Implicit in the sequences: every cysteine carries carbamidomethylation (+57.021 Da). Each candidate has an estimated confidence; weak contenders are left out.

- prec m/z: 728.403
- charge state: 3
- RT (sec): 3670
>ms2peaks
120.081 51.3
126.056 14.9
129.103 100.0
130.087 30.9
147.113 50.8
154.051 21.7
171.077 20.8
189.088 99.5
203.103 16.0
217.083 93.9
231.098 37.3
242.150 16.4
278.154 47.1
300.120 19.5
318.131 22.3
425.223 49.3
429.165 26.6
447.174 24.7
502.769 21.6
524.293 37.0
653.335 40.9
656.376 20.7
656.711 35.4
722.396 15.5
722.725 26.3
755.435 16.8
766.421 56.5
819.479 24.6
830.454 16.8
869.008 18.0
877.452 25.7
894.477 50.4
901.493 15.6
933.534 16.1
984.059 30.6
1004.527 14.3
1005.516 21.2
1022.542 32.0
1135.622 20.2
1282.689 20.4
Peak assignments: y1 (147.11), y2 (278.15), y3 (425.22), y4 (524.29), y5 (653.34), y6 (766.42), y7 (894.48), y8 (1022.54), y9 (1135.62), y10 (1282.69), y12^2 (755.44), y13^2 (819.48), y14^2 (869.01), y15^2 (933.53), y16^2 (984.06), y16^3 (656.38), b2 (217.08), b3 (318.13), b4 (447.17), b14^2 (830.45), y1-H2O (129.10), y1-NH3 (130.09), y7-NH3 (877.45), y8-H2O (1004.53), y8-NH3 (1005.52), y8-H2O^2 (502.77), b3-H2O (300.12), b4-H2O (429.17), a2 (189.09), prec-H2O^3 (722.40), prec-NH3^3 (722.73), int(ET-CO) (203.10), int(ET) (231.10), int(LQ) (242.15), F immonium (120.08), y16^3 M+1 (656.71)
Possible sequences:
1) SETEVKKVFLQQLEVFMK, 0.99
Chemical formula: C100H163N23O29S; Monoisotopic mass: 2182.1708 Da; Bonds covered: 15 of 17; Protein match: Betaine--homocysteine S-methyltransferase 1 (BHMT, Q93088); Residues: 133-150; Precursor neutral mass: 2182.187 Da

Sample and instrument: This sample is of Homo sapiens origin. The protein sample was treated with trypsin for digestion. Fragmentation technique: HCD.